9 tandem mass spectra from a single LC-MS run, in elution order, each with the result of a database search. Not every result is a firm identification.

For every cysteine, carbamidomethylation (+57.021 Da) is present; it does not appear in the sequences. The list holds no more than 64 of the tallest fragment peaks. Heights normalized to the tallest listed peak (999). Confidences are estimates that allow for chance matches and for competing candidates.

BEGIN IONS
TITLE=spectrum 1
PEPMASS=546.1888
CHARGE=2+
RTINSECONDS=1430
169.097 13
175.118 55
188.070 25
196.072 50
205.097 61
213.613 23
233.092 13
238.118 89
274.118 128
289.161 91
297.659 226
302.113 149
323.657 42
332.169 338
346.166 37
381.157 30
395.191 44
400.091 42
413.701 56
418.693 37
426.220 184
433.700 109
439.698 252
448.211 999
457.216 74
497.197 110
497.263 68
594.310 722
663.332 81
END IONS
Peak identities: y1 +R 175.118, y2 +N 289.161, y3 +H 426.220, y5 +PA 594.310, y5(2+) 297.659, y6(2+) +S[Phospho] 381.157, y6-H3PO4 663.332, y6-H3PO4(2+) 332.169, y7-H3PO4(2+) 413.701, b2-H3PO4 233.092, b3-H3PO4 400.091, precursor-H3PO4(2+) 497.197, internal-PA 169.097
Best hit: S[Phospho]YS[Phospho]PAHNR, probability 99%

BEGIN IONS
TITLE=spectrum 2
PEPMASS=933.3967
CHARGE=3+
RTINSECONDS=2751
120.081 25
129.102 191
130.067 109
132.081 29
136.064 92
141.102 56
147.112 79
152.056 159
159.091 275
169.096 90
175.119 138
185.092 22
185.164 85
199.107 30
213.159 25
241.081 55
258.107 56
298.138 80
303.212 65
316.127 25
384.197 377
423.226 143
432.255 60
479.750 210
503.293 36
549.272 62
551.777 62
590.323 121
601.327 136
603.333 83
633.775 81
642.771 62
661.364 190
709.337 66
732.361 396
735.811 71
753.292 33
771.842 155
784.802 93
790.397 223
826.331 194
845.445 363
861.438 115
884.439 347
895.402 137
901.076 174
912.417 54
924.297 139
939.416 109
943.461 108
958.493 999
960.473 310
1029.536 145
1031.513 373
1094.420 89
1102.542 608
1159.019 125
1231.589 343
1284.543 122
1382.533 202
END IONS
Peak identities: y1 +R 175.119, y5 503.293, y6 +S 590.323, y7 +A 661.364, y8 +E 790.397, y9 +A 861.438, y10 +P 958.493, y10(2+) 479.750, y11 +A 1029.536, b2 +VI 213.159, b8 912.417, b12 1382.533, b8-NH3 895.402, b12-H3PO4 1284.543, b12-H3PO4(2+) 642.771, a2 185.164, internal-EAP 298.138, imm(F) 120.081
Best hit: VIGQDHDFS[Phospho]ESSEEEAPAEASSGALR, probability 35%; or VIGQDHDFSES[Phospho]SEEEAPAEASSGALR, probability 30%; or VIGQDHDFSESS[Phospho]EEEAPAEASSGALR, probability 25%
Localization is not certain.

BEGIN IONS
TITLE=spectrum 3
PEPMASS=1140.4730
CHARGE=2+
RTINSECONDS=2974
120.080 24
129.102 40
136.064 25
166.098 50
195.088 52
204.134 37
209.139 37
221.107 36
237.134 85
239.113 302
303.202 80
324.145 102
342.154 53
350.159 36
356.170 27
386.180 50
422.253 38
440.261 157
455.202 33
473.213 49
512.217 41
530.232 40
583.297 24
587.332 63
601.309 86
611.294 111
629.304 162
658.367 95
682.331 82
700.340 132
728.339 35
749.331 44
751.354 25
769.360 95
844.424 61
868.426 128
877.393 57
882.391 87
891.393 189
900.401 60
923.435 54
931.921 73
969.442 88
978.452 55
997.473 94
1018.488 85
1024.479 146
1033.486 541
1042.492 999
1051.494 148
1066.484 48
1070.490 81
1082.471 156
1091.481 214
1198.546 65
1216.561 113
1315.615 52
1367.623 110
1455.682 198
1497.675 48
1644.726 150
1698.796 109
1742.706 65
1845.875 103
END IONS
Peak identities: y2 +GK 204.134, y3 +V 303.202, y4 +H 440.261, y5 +F 587.332, y6 +A 658.367, y8 +GE 844.424, y10 +SS 1018.488, b2 +HT 239.113, b3 +F 386.180, b4 +S 473.213, b5 +G 530.232, b6 +V 629.304, b7 +A 700.340, y1-H2O 129.102, y4-H2O 422.253, y12-H3PO4 1216.561, y13-H3PO4 1315.615, b2-H2O 221.107, b4-H2O 455.202, b5-H2O 512.217, b6-H2O 611.294, b7-H2O 682.331, b8-H3PO4 769.360, b9-H3PO4 868.426, b10-H3PO4 997.473, b17-H3PO4 1742.706, a6 601.309, precursor-H3PO4(2+) 1091.481, internal-AFH 356.170, imm(F) 120.080
Best hit: HTFSGVAS[Phospho]VES[Phospho]SSGEAFHVGK, probability 90%

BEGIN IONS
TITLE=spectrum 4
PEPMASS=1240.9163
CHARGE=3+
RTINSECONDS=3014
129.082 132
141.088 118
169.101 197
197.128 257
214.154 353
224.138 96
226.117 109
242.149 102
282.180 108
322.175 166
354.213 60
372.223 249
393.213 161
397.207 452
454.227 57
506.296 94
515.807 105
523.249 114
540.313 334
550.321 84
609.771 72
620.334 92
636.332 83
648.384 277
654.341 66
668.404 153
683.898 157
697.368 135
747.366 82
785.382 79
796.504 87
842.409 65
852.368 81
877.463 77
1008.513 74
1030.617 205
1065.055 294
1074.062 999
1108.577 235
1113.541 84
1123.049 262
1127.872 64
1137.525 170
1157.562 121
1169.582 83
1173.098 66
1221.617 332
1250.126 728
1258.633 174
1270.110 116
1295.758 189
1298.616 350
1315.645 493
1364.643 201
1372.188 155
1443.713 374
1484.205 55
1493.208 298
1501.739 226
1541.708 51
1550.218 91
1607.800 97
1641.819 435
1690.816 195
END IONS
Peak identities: y3 +PQK 372.223, y5 +PA 540.313, y6 +K 668.404, y7 +K 796.504, y9 +PH 1030.617, y9(2+) 515.807, y12(2+) +PVS[Phospho] 697.368, y20(2+) 1123.049, b2 +QL 242.149, y3-H2O 354.213, y10-H3PO4(2+) 550.321, y12-H3PO4 1295.758, y12-H3PO4(2+) 648.384, y13-H3PO4(2+) 683.898, y20-H3PO4(2+) 1074.062, y21-H3PO4(2+) 1157.562, y25-H3PO4(2+) 1364.643, y28-H3PO4(2+) 1493.208, b2-H2O 224.138, b3-NH3 322.175, b4-NH3 393.213, b5-NH3 506.296, b6-H2O 620.334, b9-H2O 877.463, b10-H2O 1008.513, a2 214.154, internal-PV 197.128, internal-PQ 226.117, internal-LPA 282.180, internal-PALD 397.207, internal-PALDG 454.227, internal-PPAQE 523.249
Best hit: QLPALDGSLMGPES[Phospho]PPAQEEEAPVS[Phospho]PHKKPAPQK, probability 90%

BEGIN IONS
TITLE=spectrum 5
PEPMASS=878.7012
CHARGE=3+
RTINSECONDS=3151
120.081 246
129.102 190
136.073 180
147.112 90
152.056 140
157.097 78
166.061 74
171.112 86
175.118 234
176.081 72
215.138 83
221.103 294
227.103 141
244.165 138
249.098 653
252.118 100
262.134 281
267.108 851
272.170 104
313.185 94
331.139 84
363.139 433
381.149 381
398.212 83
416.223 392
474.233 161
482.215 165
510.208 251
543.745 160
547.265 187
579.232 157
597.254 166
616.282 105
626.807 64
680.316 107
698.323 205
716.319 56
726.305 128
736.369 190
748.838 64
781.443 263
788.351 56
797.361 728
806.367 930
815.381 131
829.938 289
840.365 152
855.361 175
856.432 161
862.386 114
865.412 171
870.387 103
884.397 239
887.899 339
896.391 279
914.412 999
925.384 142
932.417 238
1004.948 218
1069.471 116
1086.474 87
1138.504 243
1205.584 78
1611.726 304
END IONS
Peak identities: y1 +R 175.118, y4 +PGS 416.223, y5 +M 547.265, y15(2+) 855.361, b2 +EH 267.108, b3 +N 381.149, b7 925.384, y4-H2O 398.212, y6-H3PO4 616.282, y9-H3PO4 914.412, y11-H3PO4 1138.504, y15-H3PO4 1611.726, y15-H3PO4(2+) 806.367, y16-H3PO4(2+) 887.899, y18-H3PO4(2+) 1004.948, b2-H2O 249.098, b3-H2O 363.139, b4-H2O 510.208, internal-PTFQ 474.233, internal-PTFQSH 698.323, imm(F) 120.081, imm(Y) 136.073
Best hit: EHNFSFYPTFQSHPNSS[Phospho]MPGSR, probability 60%; or EHNFSFYPTFQS[Phospho]HPNSSMPGSR, probability 25%; or EHNFSFYPTFQSHPNS[Phospho]SMPGSR, probability 5%; or EHNFSFYPT[Phospho]FQSHPNSSMPGSR, probability 5%
Localization is not certain.

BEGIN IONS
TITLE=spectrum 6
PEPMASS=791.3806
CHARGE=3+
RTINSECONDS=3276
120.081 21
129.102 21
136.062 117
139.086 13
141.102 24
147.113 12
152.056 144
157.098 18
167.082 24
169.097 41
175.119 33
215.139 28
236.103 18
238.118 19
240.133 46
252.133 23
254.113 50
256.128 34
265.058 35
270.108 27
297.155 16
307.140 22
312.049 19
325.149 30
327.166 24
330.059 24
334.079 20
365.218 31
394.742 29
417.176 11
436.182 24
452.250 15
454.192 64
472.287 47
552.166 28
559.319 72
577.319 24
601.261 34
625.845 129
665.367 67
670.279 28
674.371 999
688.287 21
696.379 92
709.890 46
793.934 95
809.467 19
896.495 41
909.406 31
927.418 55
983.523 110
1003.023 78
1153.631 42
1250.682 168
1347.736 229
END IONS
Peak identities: y1 +R 175.119, y4 +PSL 472.287, y5 +S 559.319, y6 +H 696.379, y7 +I 809.467, y8 +S 896.495, y9 +S 983.523, y11 +GI 1153.631, y11(2+) 577.319, y12 +P 1250.682, y12(2+) 625.845, y13 +P 1347.736, y13(2+) 674.371, y14(2+) +A 709.890, y16(2+) +PA 793.934, b2 +S[Phospho]P 265.058, b5 +SAE 552.166, y13-H2O(2+) 665.367, b2-H3PO4 167.082, b3-H3PO4 254.113, b3-H2O 334.079, b4-H3PO4 325.149, b5-H3PO4 454.192, b6-H3PO4 601.261, b7-H3PO4 688.287, b10-H3PO4 927.418, internal-PA-CO 141.102, internal-PA 169.097, internal-PSA-H2O 238.118, internal-PAA 240.133, internal-PPG 252.133, internal-PSA 256.128, internal-SPAA 327.166, internal-PPGI 365.218, internal-PPGIS 452.250, imm(F) 120.081
Best hit: S[Phospho]PSAEFSPAAPPGISSIHSPSLR, probability 95%

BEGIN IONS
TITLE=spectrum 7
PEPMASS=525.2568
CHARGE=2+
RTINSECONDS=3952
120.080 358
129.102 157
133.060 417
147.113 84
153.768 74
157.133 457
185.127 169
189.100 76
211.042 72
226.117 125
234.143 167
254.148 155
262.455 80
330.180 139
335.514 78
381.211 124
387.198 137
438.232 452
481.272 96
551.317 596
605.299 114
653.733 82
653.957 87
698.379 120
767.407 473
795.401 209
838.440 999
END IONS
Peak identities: y1 +K 147.113, y2 +S 234.143, y3 +F 381.211, y4 +G 438.232, y5 +L 551.317, y6 +F 698.379, b2 +LA 185.127, y1-H2O 129.102, y7-H3PO4 767.407, y8-H3PO4 838.440, b3-H3PO4 254.148, a2 157.133, imm(F) 120.080
Best hit: LAS[Phospho]FLGFSK, probability 99%

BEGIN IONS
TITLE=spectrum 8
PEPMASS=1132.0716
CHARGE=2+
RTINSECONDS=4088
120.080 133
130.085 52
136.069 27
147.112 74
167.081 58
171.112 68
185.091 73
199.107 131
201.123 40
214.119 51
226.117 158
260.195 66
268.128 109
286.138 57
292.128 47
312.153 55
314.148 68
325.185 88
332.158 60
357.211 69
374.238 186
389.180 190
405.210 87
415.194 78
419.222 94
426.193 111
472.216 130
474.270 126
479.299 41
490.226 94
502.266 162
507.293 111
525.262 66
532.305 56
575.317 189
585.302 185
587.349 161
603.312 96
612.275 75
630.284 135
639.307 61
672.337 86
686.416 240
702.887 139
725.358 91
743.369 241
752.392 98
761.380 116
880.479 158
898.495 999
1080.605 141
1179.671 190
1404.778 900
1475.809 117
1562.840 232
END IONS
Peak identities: y1 +K 147.112, y2 +L 260.195, y3 +N 374.238, y5 +NV 587.349, y6 +V 686.416, y8 +PD 898.495, b2 +TP 199.107, b3 +S 286.138, b5 +FG 490.226, b6 +I 603.312, b8 +SA 761.380, y1-NH3 130.085, y3-NH3 357.211, y8-H2O 880.479, y10-H3PO4 1080.605, y11-H3PO4 1179.671, y13-H3PO4 1404.778, y13-H3PO4(2+) 702.887, y14-H3PO4 1475.809, y15-H3PO4 1562.840, b3-H2O 268.128, b4-H2O 415.194, b5-H2O 472.216, b6-H2O 585.302, b7-H2O 672.337, b8-H2O 743.369, a2 171.112, a6 575.317, internal-PS-H2O 167.081, internal-PS 185.091, internal-IS 201.123, internal-VN 214.119, internal-PQ 226.117, internal-SFG 292.128, internal-PDV 312.153, internal-PSF-H2O 314.148, internal-PQV 325.185, internal-PSF 332.158, internal-PSFG 389.180, internal-SFGI 405.210, internal-PDVN 426.193, internal-PSFGI 502.266, internal-PDVNV 525.262, internal-PDVNVN 639.307, imm(F) 120.080
Best hit: TPSFGISAPQVS[Phospho]IPDVNVNLK, probability 99%

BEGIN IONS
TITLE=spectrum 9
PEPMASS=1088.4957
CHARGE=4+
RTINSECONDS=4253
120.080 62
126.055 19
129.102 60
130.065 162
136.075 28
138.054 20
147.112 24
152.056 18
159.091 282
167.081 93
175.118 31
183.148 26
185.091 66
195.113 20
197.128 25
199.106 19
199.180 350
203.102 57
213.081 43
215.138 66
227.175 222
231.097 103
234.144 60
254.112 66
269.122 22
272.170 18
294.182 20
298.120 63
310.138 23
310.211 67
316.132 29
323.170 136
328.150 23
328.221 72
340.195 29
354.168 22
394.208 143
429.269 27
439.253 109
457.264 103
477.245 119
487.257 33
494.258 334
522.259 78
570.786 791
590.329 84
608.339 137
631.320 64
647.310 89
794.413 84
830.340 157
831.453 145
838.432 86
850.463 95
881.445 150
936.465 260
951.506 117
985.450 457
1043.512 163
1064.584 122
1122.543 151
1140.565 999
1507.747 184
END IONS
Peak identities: y1 +K 147.112, y2 +S 234.144, y3(2+) +Y 199.106, y4 +P 494.258, y5 +H 631.320, y9 1043.512, y9(2+) 522.259, y10 +P 1140.565, y10(2+) 570.786, y14 1507.747, y18(2+) 985.450, b2 +LI 227.175, b3 +T 328.221, b4 +E 457.264, b8 850.463, b9 +T 951.506, b10 +L 1064.584, y1-H2O 129.102, y10-H2O 1122.543, y18-H3PO4(2+) 936.465, b3-H2O 310.211, b4-H2O 439.253, a2 199.180, a4 429.269, internal-PS-H2O 167.081, internal-PS 185.091, internal-PP 195.113, internal-VP 197.128, internal-TT 203.102, internal-IT 215.138, internal-TE 231.097, internal-PGN 269.122, internal-VPP 294.182, internal-PSM-H2O 298.120, internal-PPD 310.138, internal-PSM 316.132, internal-PPQ 323.170, internal-TEP 328.150, internal-PPQA 394.208, internal-PPQATL 608.339, internal-PPDLSH 647.310, imm(Y) 136.075, imm(W) 159.091
Best hit: LITEPPQATLWS[Phospho]PSMVCGMTTPPTS[Phospho]PGNVPPDLSHPYSK, probability 60%; or LITEPPQATLWSPS[Phospho]MVCGMTTPPTS[Phospho]PGNVPPDLSHPYSK, probability 10%; or LITEPPQATLWS[Phospho]PSMVCGMTTPPT[Phospho]SPGNVPPDLSHPYSK, probability 5%; or LITEPPQATLWSPSMVCGMTT[Phospho]PPTS[Phospho]PGNVPPDLSHPYSK, probability 5%
Localization is not certain.

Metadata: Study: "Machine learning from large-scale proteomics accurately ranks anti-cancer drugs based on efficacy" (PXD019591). organism=Homo sapiens. Sample conditions: material: cancer cell line. Proteins were proteolysed with trypsin. Mass spectrometer: Q Exactive Plus.